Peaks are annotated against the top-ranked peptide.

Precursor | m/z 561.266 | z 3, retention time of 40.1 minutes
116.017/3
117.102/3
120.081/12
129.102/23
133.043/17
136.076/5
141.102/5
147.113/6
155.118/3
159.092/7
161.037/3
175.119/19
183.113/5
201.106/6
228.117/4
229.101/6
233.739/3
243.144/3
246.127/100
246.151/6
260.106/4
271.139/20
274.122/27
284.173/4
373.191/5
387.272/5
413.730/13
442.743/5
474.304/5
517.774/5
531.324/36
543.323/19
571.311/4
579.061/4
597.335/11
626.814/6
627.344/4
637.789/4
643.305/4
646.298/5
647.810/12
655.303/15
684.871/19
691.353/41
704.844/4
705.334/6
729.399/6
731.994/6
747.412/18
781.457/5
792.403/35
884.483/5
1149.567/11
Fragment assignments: 175.119 [y1+ +R], 387.272 [y3+ +VL], 474.304 [y4+ +S], 531.324 [y5+ +G], 691.353 [y6+ +C[+57.0215]], 792.403 [y7+ +T], 517.774 [y8++ +K[+114.0429]], 1149.567 [y9+ +D], 655.303 [y10++ +C[+57.0215]], 704.844 [y11++ +V], 274.122 [b2+ +C[+57.0215]I], 373.191 [b3+ +V], 646.298 [y10-H2O++], 133.043 [a1+], 246.127 [a2+], 260.106 [internal-VC[+57.0215]]
Candidates:
1. C[+57.0215]IVC[+57.0215]DK[+114.0429]TC[+57.0215]GSVLR - 99%
Monoisotopic mass: 1680.7746 Da
Cleavages seen: 10 of 12
From protein: Diacylglycerol kinase delta (Dgkd, E9PUQ8)
Position in protein: 249-261
Taxon: Mus musculus
Measured neutral mass: 1680.776 Da

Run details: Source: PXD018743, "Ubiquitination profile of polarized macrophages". The sample was prepared from Mus musculus. The study profiles protein ubiquitination in mouse macrophages polarized by different stimuli. Macrophages treated with PBS (control), LPS (pro-inflammatory) or IL-4 (alternative stimulation) were subjected to ubiquitin-remnant (K-ε-GG) peptide enrichment and label-free LC-MS/MS, one run per condition. The sample: material: macrophages; treatment: interleukin-4; extract: K-ε-GG ubiquitin remnant peptide enrichment. Digestion: trypsin. Instrument and fragmentation method: Q Exactive, HCD.